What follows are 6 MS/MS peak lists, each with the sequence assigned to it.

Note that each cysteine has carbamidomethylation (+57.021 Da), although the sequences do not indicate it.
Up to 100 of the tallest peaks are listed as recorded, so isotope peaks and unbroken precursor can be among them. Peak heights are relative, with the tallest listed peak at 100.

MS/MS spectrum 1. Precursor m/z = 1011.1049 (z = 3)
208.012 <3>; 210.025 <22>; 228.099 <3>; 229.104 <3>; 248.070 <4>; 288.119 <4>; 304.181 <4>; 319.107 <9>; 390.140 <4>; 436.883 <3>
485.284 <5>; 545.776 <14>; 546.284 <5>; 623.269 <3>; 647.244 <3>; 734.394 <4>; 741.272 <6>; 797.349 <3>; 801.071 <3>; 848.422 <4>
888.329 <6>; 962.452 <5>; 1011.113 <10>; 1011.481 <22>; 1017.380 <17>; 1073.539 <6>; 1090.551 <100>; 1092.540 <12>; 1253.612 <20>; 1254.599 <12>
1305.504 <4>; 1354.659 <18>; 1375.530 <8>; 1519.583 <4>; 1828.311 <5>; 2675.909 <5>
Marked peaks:
734.39,y6
1090.55,y9
545.78,y9 2+
1253.61,y10
1354.66,y11
741.27,b6
888.33,b7
1017.38,b8
1375.53,b12
1519.58,b14
248.07,internal CS
288.12,internal TAD
319.11,internal CSA
Shortlist:
1) (ac)-SDEEHTFETADAGSSATYPMQCSALRK - 90%

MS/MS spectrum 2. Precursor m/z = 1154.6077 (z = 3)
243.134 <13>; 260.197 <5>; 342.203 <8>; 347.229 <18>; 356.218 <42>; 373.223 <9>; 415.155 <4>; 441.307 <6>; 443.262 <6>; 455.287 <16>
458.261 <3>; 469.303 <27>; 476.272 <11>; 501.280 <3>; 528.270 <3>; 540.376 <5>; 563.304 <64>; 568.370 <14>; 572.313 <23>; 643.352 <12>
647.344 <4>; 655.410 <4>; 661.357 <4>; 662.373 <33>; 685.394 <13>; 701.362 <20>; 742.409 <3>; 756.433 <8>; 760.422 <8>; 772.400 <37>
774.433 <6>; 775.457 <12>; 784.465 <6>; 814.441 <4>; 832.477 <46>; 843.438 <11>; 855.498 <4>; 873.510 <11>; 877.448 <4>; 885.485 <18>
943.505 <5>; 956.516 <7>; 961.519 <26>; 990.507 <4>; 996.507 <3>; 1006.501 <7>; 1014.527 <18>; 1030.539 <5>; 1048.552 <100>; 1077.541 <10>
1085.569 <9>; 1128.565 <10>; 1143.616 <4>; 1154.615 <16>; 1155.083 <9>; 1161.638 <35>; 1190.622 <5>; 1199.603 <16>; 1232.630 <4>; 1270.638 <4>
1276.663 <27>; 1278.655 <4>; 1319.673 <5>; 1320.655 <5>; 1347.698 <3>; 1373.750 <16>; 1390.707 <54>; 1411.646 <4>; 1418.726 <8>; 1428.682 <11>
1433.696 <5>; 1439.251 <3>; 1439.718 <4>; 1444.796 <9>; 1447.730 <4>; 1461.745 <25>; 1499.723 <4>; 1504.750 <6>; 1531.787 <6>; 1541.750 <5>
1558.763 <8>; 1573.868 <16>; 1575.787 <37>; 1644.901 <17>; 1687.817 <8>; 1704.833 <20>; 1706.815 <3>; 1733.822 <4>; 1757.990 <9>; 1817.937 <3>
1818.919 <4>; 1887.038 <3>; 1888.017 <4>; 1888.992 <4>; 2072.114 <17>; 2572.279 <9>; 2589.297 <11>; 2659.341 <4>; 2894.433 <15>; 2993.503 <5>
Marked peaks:
260.20,y2
347.23,y3
476.27,y4
563.30,y5
662.37,y6
775.46,y7
832.48,y8
961.52,y9
1048.55,y10
1161.64,y11
1276.66,y12
1390.71,y13
1461.75,y14
1575.79,y15
1704.83,y16
2589.30,y25
2894.43,y28
1447.73,y28 2+
2993.50,y29
356.22,b3
469.30,b4
568.37,b5
655.41,b6
873.51,b8
1573.87,b15
1644.90,b16
1757.99,b17
1887.04,b18
2072.11,b20
458.26,y4-H2O
943.51,y9-H2O
1030.54,y10-H2O
572.31,y11-H2O 2+
1558.76,y15-NH3
1687.82,y16-NH3
2572.28,y25-NH3
784.47,b7-H2O
855.50,b8-H2O
814.44,b16-NH3 2+
441.31,a4
540.38,a5
1154.62,parent 3+
243.13,internal IE
342.20,internal ELV
373.22,internal PFK
415.16,internal NAND
455.29,internal IELV
501.28,internal PFKGA
Shortlist:
1) LIELVSFAPFKGAAEALENANDISEGLVSESLK - 98%

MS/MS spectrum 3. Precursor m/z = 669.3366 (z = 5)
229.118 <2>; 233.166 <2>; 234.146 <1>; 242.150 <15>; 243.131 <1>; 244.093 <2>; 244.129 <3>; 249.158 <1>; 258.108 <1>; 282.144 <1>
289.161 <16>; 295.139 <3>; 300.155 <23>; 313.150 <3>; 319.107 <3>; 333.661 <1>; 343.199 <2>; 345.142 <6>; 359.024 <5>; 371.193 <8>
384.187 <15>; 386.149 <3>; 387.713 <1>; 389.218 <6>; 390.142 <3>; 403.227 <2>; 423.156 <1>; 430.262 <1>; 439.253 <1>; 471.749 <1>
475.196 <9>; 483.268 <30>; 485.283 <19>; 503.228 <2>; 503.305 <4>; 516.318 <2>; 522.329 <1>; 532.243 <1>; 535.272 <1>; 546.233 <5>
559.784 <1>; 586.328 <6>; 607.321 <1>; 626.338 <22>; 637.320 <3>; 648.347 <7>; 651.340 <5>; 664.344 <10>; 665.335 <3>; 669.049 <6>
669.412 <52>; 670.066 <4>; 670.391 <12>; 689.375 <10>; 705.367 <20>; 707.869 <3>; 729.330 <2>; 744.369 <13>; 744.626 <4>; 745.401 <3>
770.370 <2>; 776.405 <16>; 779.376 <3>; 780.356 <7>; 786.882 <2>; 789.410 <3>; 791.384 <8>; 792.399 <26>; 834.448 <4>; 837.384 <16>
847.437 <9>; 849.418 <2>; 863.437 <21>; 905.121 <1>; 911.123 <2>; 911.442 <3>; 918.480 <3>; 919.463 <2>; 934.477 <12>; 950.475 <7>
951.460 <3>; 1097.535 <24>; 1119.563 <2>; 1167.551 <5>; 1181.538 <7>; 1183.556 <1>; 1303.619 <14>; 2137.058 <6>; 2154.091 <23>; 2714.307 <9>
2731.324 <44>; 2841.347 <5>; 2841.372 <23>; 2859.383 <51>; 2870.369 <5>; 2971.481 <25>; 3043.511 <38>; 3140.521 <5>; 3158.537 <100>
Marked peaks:
289.16,y3
729.33,y7
2154.09,y19
2731.32,y24
911.12,y24 3+
2859.38,y25
3043.51,y27
3158.54,y28
300.16,b3
371.19,b4
1303.62,b12
2137.06,y19-NH3
2714.31,y24-NH3
2841.37,y25-H2O
3140.52,y28-H2O
282.14,b3-H2O
651.34,b7-H2O
770.37,b14-NH3 2+
343.20,a4
229.12,internal LD
242.15,internal LQ
Shortlist:
1) ALDALQGEYIDNRPVRLDFSSPRPNNDGGR - 90%

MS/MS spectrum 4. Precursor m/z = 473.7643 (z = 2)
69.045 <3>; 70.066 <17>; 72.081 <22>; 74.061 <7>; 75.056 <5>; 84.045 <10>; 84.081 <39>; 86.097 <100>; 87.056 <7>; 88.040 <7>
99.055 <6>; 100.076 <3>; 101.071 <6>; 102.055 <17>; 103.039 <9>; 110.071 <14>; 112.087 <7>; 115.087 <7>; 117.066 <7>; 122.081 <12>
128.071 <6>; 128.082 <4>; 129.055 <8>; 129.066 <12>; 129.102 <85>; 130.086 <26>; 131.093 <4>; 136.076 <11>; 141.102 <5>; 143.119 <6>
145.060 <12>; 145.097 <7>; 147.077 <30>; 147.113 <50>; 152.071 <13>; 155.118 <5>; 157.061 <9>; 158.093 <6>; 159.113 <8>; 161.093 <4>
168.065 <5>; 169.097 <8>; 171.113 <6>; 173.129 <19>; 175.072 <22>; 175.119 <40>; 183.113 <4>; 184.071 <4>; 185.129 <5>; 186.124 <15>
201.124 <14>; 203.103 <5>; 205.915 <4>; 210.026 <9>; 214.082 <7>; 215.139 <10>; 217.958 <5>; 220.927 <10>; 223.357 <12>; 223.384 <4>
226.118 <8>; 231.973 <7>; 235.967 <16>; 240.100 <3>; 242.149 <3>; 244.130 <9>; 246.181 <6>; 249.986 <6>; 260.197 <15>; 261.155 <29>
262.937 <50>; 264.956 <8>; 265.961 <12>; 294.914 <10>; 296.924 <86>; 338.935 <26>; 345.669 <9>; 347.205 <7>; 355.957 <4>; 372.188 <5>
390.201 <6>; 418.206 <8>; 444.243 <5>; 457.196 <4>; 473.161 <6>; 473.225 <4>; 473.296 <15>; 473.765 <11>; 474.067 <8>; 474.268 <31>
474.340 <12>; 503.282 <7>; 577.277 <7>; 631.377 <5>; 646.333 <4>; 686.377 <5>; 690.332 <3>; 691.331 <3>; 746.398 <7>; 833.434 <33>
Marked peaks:
147.11,y1
261.16,y2
390.20,y3
503.28,y4
631.38,y5
746.40,y6
833.43,y7
201.12,b2
444.24,b4
686.38,b6
129.10,y1-H2O
130.09,y1-NH3
244.13,y2-NH3
372.19,y3-H2O
183.11,b2-H2O
173.13,a2
473.77,parent 2+
84.05,imm(E-H2O)
84.08,imm(K-NH3)
86.10,imm(L/I)
87.06,imm(N)
88.04,imm(D)
102.06,imm(E)
Shortlist:
1) LSDKIENK - 99%

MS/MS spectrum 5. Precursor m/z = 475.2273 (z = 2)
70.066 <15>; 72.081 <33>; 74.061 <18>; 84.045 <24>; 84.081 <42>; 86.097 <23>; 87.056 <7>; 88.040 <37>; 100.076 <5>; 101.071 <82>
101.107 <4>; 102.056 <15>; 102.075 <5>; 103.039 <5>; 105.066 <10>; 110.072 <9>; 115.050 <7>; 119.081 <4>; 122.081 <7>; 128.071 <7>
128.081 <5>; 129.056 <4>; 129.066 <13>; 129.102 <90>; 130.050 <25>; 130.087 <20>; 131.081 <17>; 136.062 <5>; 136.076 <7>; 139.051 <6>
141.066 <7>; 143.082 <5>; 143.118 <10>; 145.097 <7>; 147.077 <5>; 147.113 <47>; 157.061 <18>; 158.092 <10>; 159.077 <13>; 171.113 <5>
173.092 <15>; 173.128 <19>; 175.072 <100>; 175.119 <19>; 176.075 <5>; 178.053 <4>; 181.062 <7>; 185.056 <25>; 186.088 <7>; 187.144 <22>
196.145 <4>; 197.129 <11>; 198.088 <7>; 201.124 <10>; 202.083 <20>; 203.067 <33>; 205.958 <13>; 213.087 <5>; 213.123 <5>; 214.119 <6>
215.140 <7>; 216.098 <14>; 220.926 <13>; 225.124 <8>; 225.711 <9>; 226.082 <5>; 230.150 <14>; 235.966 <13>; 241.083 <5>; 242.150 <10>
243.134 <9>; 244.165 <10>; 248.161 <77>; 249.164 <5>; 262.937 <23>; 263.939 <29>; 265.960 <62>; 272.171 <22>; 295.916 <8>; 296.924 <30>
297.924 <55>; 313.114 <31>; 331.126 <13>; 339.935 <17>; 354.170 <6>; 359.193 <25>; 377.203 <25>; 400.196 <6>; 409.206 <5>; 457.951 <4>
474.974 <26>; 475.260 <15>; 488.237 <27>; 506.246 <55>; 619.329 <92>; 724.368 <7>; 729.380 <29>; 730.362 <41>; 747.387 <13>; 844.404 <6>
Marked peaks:
147.11,y1
248.16,y2
377.20,y3
506.25,y4
619.33,y5
747.39,y6
203.07,b2
331.13,b3
129.10,y1-H2O
130.09,y1-NH3
230.15,y2-H2O
359.19,y3-H2O
488.24,y4-H2O
729.38,y6-H2O
730.36,y6-NH3
185.06,b2-H2O
313.11,b3-H2O
88.04,a1
175.07,a2
74.06,imm(T)
84.05,imm(E-H2O)
84.08,imm(K-NH3)
86.10,imm(L/I)
101.07,imm(Q)
101.11,imm(K)
102.06,imm(E)
102.08,imm(Q) iso1
176.08,a2 iso1
249.16,y2 iso1
Shortlist:
1) DSQLEETK - 99%

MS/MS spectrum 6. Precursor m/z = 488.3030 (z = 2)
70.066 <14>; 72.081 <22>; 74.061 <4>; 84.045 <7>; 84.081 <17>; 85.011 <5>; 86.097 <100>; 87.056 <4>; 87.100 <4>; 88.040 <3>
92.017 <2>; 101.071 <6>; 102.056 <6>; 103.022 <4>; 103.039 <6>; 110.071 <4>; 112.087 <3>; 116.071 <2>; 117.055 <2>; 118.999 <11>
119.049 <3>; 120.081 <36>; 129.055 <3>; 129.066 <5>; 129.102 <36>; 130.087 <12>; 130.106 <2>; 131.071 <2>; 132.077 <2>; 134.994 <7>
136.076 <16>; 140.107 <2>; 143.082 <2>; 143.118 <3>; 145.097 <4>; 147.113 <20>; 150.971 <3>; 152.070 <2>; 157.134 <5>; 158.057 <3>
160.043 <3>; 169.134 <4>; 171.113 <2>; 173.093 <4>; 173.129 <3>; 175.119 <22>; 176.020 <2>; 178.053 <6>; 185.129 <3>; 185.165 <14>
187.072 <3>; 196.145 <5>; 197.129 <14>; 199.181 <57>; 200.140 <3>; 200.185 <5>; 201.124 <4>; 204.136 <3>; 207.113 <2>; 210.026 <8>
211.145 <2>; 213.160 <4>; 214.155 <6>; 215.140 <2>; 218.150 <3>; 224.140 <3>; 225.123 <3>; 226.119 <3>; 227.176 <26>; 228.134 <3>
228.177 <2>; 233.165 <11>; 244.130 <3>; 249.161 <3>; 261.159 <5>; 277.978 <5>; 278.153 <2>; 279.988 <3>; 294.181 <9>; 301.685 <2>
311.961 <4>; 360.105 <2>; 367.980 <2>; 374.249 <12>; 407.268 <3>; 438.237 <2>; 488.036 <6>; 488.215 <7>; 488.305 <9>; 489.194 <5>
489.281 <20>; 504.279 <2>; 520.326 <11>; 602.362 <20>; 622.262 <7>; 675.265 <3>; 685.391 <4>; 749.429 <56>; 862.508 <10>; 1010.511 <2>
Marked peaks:
175.12,y1
301.69,y5 2+
749.43,y6
862.51,y7
227.18,b2
374.25,b3
602.36,b5
199.18,a2
488.31,parent 2+
187.07,internal DA
200.14,internal AK
233.17,internal LF-CO
261.16,internal LF
84.08,imm(K-NH3)
86.10,imm(L/I)
88.04,imm(D)
112.09,imm(R-NH3)
120.08,imm(F)
87.10,imm(L/I) iso1
200.19,a2 iso1
228.18,b2 iso1
Shortlist:
1) LLFLDAKR - 85%
2) IIFAVGLSR - 10%
The evidence is split between these peptides.

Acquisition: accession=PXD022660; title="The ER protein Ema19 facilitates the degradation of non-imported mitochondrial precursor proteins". Species listed for the study: Chlamydomonas reinhardtii and Saccharomyces cerevisiae. Protein cleavage by trypsin. Measurements were performed with Q Exactive HF as the instrument. Multiply charged fragments may be listed at their singly charged m/z, since the data were charge-deconvoluted.